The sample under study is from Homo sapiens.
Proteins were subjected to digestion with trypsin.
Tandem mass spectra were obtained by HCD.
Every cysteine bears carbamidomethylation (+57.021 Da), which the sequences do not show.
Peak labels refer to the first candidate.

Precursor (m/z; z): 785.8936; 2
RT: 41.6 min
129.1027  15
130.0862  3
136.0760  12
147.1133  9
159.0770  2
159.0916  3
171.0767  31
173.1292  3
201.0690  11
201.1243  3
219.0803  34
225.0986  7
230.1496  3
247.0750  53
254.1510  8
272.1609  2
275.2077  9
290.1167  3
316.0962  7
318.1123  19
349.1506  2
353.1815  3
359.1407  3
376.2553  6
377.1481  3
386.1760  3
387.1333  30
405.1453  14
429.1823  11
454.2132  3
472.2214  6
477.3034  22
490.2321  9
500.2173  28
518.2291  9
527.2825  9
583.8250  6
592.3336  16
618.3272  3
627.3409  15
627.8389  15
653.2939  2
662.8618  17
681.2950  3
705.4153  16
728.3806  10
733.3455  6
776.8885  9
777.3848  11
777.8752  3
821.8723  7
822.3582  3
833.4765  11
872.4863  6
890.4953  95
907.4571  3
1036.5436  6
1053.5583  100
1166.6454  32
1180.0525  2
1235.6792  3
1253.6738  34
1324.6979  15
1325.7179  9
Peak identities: 147.1133: y(1)+ +K; 275.2077: y(2)+ +K; 376.2553: y(3)+ +T; 477.3034: y(4)+ +T; 592.3336: y(5)+ +D; 705.4153: y(6)+ +L; 833.4765: y(7)+ +Q; 890.4953: y(8)+ +G; 1053.5583: y(9)+ +Y; 527.2825: y(9)++; 1166.6454: y(10)+ +L; 583.8250: y(10)++; 1253.6738: y(11)+ +S; 627.3409: y(11)++; 662.8618: y(12)++ +A; 728.3806: y(13)++ +M; 247.0750: b(2)+ +N[+0.9840]M; 318.1123: b(3)+ +A; 405.1453: b(4)+ +S; 518.2291: b(5)+ +L; 681.2950: b(6)+ +Y; 129.1027: y(1)-H2O+; 130.0862: y(1)-NH3+; 872.4863: y(8)-H2O+; 387.1333: b(4)-H2O+; 500.2173: b(5)-H2O+; 219.0803: a(2)+; 290.1167: a(3)+; 377.1481: a(4)+; 490.2321: a(5)+; 653.2939: a(6)+; 776.8885: prec-H2O++; 777.3848: prec-NH3++; 159.0770: int. AS; 173.1292: int. SL-CO; 201.1243: int. SL; 230.1496: int. TK; 254.1510: int. ASL-H2O; 272.1609: int. ASL; 349.1506: int. YGQ; 136.0760: imm Y; 627.8389: y(11)++ isotope
First choice: N[+0.9840]MASLYGQLDTTKK
Est. probability: 99%
Could also be: n/a
PTMs: deamidation on N1; Elemental formula: C67H111N17O24S; Monoisotopic mass: 1569.7709 Da; Error: +1.1 ppm; Explained intensity: 83%; Source protein: Netrin-G1 (NTNG1, Q9Y2I2); Observed mass: 1569.773 Da; Stretches of unproven order: none